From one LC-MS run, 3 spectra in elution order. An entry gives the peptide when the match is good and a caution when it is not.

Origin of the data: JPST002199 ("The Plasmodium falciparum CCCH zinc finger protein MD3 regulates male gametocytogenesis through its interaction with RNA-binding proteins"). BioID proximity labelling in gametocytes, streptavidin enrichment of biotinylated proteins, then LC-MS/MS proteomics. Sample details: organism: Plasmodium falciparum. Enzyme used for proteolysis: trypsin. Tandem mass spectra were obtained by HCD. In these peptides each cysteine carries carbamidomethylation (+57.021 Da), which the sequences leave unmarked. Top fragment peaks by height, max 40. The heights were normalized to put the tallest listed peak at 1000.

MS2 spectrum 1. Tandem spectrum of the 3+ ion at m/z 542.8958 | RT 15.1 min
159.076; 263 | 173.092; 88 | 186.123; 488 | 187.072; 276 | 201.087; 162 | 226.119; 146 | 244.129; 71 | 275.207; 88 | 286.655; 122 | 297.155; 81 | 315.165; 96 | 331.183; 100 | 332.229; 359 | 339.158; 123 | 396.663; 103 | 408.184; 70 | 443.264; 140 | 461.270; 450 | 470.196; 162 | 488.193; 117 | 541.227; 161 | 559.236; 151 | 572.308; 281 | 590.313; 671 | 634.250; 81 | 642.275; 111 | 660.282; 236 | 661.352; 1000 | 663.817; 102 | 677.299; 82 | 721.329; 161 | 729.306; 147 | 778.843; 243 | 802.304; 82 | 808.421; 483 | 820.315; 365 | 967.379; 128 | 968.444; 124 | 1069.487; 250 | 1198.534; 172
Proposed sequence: no confident match

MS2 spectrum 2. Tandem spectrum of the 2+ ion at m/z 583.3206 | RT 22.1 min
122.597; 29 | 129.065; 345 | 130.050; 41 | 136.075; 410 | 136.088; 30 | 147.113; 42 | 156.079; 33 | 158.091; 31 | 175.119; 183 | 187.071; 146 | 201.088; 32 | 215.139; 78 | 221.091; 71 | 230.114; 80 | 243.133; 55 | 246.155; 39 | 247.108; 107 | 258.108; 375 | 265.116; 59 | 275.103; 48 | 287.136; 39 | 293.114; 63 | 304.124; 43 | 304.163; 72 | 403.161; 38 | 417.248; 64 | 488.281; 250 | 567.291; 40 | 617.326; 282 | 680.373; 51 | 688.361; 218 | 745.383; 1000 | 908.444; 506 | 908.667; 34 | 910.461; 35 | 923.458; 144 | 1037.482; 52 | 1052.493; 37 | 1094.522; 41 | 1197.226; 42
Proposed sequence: unassigned

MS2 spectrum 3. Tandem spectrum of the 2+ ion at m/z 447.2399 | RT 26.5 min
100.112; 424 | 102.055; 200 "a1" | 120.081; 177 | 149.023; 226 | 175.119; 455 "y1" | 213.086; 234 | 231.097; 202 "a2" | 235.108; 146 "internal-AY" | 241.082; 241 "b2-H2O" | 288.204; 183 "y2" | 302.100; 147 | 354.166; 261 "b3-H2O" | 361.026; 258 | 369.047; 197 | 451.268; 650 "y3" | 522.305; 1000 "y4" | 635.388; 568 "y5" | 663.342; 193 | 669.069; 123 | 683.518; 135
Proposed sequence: EELAYLR, probability 0.95
Modifications: none; Residues the ladder does not order: none